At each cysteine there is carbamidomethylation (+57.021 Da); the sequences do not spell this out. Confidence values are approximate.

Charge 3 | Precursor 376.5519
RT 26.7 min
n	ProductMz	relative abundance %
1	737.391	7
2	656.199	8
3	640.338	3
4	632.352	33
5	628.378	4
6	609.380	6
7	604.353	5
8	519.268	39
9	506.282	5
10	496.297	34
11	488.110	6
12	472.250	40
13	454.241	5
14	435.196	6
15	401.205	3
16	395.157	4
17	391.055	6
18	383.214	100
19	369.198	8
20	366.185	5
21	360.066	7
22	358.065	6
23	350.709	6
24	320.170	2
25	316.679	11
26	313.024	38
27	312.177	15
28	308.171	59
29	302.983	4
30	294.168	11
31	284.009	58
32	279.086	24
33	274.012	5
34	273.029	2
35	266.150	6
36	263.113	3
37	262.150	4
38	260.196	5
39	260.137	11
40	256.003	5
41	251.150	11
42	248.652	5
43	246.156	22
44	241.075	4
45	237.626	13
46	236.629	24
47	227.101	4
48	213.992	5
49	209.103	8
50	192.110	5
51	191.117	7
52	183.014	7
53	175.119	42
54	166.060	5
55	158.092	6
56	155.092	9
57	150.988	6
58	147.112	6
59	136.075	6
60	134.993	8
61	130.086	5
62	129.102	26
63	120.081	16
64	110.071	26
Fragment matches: 175.119 -> y1+ +R | 312.177 -> y2+ +H | 383.214 -> y3+ +A | 192.110 -> y3++ | 496.297 -> y4+ +I | 248.652 -> y4++ | 609.380 -> y5+ +L | 308.171 -> b2+ +(ac)-HK | 519.268 -> b4+ +PN | 260.137 -> b4++ | 632.352 -> b5+ +L | 316.679 -> b5++ | 158.092 -> y1-NH3+ | 294.168 -> y2-H2O+ | 366.185 -> y3-NH3+ | 604.353 -> a5+ | 209.103 -> int(AH) | 110.071 -> imm(H)
Best match: (ac)-HKPNLIAHR - 0.99
PTMs: acetylation on the N-terminus; Monoisotopic mass: 1126.6360 Da; Explained intensity: 48%; Protein: DNA-binding protein REPIN1 (REPIN1, Q9BWE0); Residues: 247-255; Taxon: Homo sapiens; Observed mass: 1126.634 Da; Residues the ladder does not order: H1-K2, P3-N4

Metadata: The sample analysed here came from Homo sapiens. Protease: trypsin. Precursor fragmentation: HCD.